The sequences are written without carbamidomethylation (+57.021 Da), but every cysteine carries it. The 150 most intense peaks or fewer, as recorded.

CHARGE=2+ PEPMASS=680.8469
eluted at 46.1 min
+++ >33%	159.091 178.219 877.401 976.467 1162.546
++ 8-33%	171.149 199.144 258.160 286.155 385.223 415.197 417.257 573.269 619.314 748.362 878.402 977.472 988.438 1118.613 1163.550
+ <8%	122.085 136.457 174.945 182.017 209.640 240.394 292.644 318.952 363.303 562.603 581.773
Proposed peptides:
#1 VVWVEESDK[GG]R | 99%
Chemical formula: C59H93N17O20
Theoretical neutral mass: 1359.6783 Da
Error: +0.7 ppm
Matched intensity: 70%
Cleavages seen: 6 of 9
Source protein: ATP-dependent RNA helicase DDX3X (DDX3X, O00571)
Order not fixed by the main ion series: S7-D8, K9-R10
Assignments: 159.091 (imm(W)), 171.149 (a2), 199.144 (b2), 258.160 (internal-VW-CO), 286.155 (internal-VW), 385.223 (b3), 415.197 (internal-WVE), 417.257 (y2), 573.269 (y8-NH3 2+), 581.773 (y8 2+), 619.314 (y4), 748.362 (y5), 877.401 (y6), 878.402 (y6 isotope), 976.467 (y7), 977.472 (y7 isotope), 1162.546 (y8), 1163.550 (y8 isotope)

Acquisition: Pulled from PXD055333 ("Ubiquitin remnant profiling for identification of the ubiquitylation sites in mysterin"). The sample comes from Homo sapiens. Digestion of the proteins employed trypsin. Spectra from Orbitrap Fusion Lumos, fragmentation method HCD.